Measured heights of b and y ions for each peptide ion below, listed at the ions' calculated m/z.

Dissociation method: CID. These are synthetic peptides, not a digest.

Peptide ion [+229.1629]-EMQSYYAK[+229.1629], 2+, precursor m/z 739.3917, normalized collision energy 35
-----
860.472 [999] = y(5)
610.376 [739] = y(3)
618.312 [689] = b(3)
1119.571 [679] = y(7)
359.213 [649] = b(1)
1031.471 [490] = b(6)
773.440 [470] = y(4)
705.344 [460] = b(4)
1102.508 [460] = b(7)
376.276 [450] = y(1)
988.530 [440] = y(6)
868.407 [410] = b(5)
447.313 [390] = y(2)
490.253 [370] = b(2)
494.769 [10] = y(6)++
-----

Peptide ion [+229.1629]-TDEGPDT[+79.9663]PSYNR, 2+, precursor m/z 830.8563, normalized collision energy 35
-----
636.310 [999] = y(5)
844.389 [270] = b(6)
446.245 [190] = b(2)
575.287 [130] = b(3)
1086.425 [70] = y(9)
632.309 [60] = b(4)
665.751 [60] = y(11)++
817.324 [50] = y(6)
452.225 [40] = y(3)
331.218 [20] = b(1)
539.257 [20] = y(4)
1029.404 [20] = y(8)
1215.468 [20] = y(10)
289.162 [10] = y(2)
729.362 [10] = b(5)
1025.403 [10] = b(7)
1486.594 [10] = b(11)
-----

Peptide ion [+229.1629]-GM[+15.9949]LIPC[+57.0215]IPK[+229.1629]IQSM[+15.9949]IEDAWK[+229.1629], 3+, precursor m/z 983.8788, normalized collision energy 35
-----
1145.621 [999] = y(15)++
633.392 [666] = y(3)
660.395 [555] = b(4)
1127.615 [555] = b(8)
1159.122 [555] = b(16)++
376.276 [333] = y(1)
917.479 [333] = b(6)
742.940 [222] = b(9)++
799.482 [222] = b(10)++
547.311 [111] = b(3)
748.419 [111] = y(4)
863.512 [111] = b(11)++
907.028 [111] = b(12)++
960.537 [111] = y(12)++
1202.163 [111] = y(16)++
1287.680 [111] = b(18)++
-----

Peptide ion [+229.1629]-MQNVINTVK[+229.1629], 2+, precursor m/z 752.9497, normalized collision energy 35
-----
702.381 [999] = b(4)
803.519 [919] = y(5)
376.276 [899] = y(1)
690.435 [859] = y(4)
815.465 [679] = b(5)
603.312 [559] = b(3)
1144.689 [440] = y(8)
1129.624 [420] = b(8)
576.392 [410] = y(3)
1016.630 [390] = y(7)
489.269 [350] = b(2)
361.211 [320] = b(1)
1030.555 [320] = b(7)
475.344 [310] = y(2)
929.508 [310] = b(6)
902.587 [260] = y(6)
-----

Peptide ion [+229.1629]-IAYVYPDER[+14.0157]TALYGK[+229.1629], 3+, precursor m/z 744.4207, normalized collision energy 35
-----
1051.566 [999] = b(7)
945.004 [391] = y(14)++
526.327 [348] = y(7)++
676.423 [261] = b(4)
839.486 [261] = b(5)
909.485 [174] = y(13)++
577.355 [130] = b(3)
596.361 [130] = y(3)
778.420 [130] = y(11)++
343.254 [87] = b(1)
414.291 [87] = b(2)
433.297 [87] = y(2)
696.888 [87] = y(10)++
709.445 [87] = y(4)
780.482 [87] = y(5)
827.954 [87] = y(12)++
881.529 [87] = y(6)
1180.609 [43] = b(8)
-----

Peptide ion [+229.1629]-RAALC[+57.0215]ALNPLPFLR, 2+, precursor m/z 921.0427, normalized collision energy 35
-----
1309.761 [999] = b(10)
1455.814 [769] = y(13)
1666.966 [769] = b(13)
1099.624 [699] = b(8)
742.461 [470] = y(6)
833.987 [470] = b(13)++
550.316 [460] = b(8)++
655.384 [460] = b(10)++
598.842 [420] = b(9)++
856.504 [420] = y(7)
532.324 [400] = y(4)
777.445 [400] = b(12)++
1384.777 [280] = y(12)
985.581 [220] = b(7)
872.497 [210] = b(6)
386.271 [190] = b(1)
641.430 [190] = b(4)
969.588 [190] = y(8)
1200.656 [190] = y(10)
1313.740 [190] = y(11)
1040.625 [180] = y(9)
703.911 [120] = b(11)++
1553.882 [80] = b(12)
457.308 [70] = b(2)
493.294 [70] = b(7)++
1196.677 [70] = b(9)
528.346 [60] = b(3)
692.892 [60] = y(12)++
645.408 [50] = y(5)
801.460 [40] = b(5)
485.298 [30] = y(8)++
600.832 [30] = y(10)++
288.203 [20] = y(2)
428.756 [20] = y(7)++
435.271 [20] = y(3)
657.374 [20] = y(11)++
1406.814 [20] = b(11)
520.816 [10] = y(9)++
-----

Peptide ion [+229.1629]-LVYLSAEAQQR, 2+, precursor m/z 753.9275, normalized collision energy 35
-----
1065.532 [999] = y(9)
1164.601 [809] = y(10)
502.273 [709] = y(4)
1005.582 [699] = b(7)
343.254 [669] = b(1)
442.323 [649] = b(2)
789.385 [639] = y(7)
605.386 [579] = b(3)
718.470 [549] = b(4)
902.469 [470] = y(8)
805.502 [330] = b(5)
702.353 [310] = y(6)
1076.619 [260] = b(8)
876.539 [250] = b(6)
1332.736 [170] = b(10)
1204.677 [160] = b(9)
631.316 [110] = y(5)
431.236 [40] = y(3)
303.178 [30] = y(2)
316.162 [30] = y(5)++
-----

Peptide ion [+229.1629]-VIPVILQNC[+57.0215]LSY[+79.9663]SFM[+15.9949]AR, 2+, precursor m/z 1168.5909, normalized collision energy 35
-----
1894.859 [999] = y(15)
442.323 [969] = b(2)
751.528 [490] = b(5)
1106.714 [410] = b(8)
1585.654 [390] = y(12)
638.444 [370] = b(4)
864.612 [340] = b(6)
992.671 [330] = b(7)
1344.511 [260] = y(10)
1698.738 [220] = y(13)
1796.922 [180] = b(13)
1070.438 [170] = y(8)
329.239 [160] = b(1)
957.354 [160] = y(7)
1004.475 [160] = y(16)++
947.933 [140] = y(15)++
1797.806 [130] = y(14)
1943.990 [130] = b(14)
1266.744 [120] = b(9)
1379.828 [110] = b(10)
870.322 [100] = y(6)
1466.860 [100] = b(11)
627.292 [80] = y(5)
1230.468 [80] = y(9)
539.375 [50] = b(3)
540.260 [40] = y(4)
849.873 [40] = y(13)++
1709.890 [40] = b(12)
899.407 [30] = y(14)++
393.191 [20] = y(3)
793.331 [20] = y(12)++
1472.570 [20] = y(11)
736.789 [10] = y(11)++
-----

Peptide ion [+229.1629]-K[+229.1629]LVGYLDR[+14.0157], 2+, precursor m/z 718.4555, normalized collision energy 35
-----
1247.776 [999] = b(7)
624.392 [959] = b(7)++
587.428 [220] = b(1)
510.336 [200] = b(5)++
849.483 [190] = y(7)
700.512 [150] = b(2)
799.581 [130] = b(3)
566.878 [110] = b(6)++
637.330 [100] = y(5)
1019.665 [80] = b(5)
1132.749 [70] = b(6)
856.602 [60] = b(4)
736.399 [50] = y(6)
428.805 [40] = b(4)++
417.246 [10] = y(3)
580.309 [10] = y(4)
-----

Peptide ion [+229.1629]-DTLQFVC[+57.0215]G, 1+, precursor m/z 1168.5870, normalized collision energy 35
-----
834.456 [999] = b(5)
933.524 [889] = b(6)
687.387 [789] = b(4)
1093.555 [310] = b(7)
559.329 [220] = b(3)
446.245 [110] = b(2)
345.197 [40] = b(1)
-----

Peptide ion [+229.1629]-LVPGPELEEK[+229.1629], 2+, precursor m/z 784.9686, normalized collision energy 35
-----
1127.615 [999] = y(8)
442.323 [609] = b(2)
343.254 [350] = b(1)
564.311 [120] = y(8)++
613.845 [90] = y(9)++
1226.683 [90] = y(9)
505.318 [80] = y(2)
1030.562 [70] = y(7)
376.276 [60] = y(1)
747.445 [60] = y(4)
973.540 [50] = y(6)
634.361 [40] = y(3)
596.397 [30] = b(4)
822.492 [30] = b(6)
1064.619 [30] = b(8)
1193.661 [30] = b(9)
487.274 [20] = y(6)++
539.375 [20] = b(3)
935.576 [10] = b(7)
-----

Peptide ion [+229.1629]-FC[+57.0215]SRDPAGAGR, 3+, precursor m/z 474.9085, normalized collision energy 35
-----
448.218 [999] = b(5)++
528.289 [549] = y(6)
624.301 [110] = b(3)
390.705 [90] = b(4)++
596.293 [70] = b(9)++
360.199 [60] = y(4)
400.212 [60] = y(8)++
560.774 [60] = b(8)++
431.236 [50] = y(5)
175.119 [40] = y(1)
377.239 [30] = b(1)
443.728 [30] = y(9)++
532.263 [30] = b(7)++
537.269 [30] = b(2)
643.316 [30] = y(7)
232.140 [20] = y(2)
264.648 [20] = y(6)++
303.178 [20] = y(3)
523.743 [20] = y(10)++
799.417 [10] = y(8)
-----

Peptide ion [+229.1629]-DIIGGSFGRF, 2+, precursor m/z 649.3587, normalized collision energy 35
-----
345.197 [999] = b(1)
566.819 [739] = b(9)++
953.520 [699] = y(9)
727.352 [689] = y(7)
458.281 [649] = b(2)
840.436 [649] = y(8)
571.365 [609] = b(3)
772.440 [420] = b(6)
628.387 [260] = b(4)
976.530 [220] = b(8)
685.408 [210] = b(5)
919.509 [200] = b(7)
670.331 [120] = y(6)
526.277 [80] = y(4)
613.309 [70] = y(5)
379.209 [40] = y(3)
322.187 [20] = y(2)
-----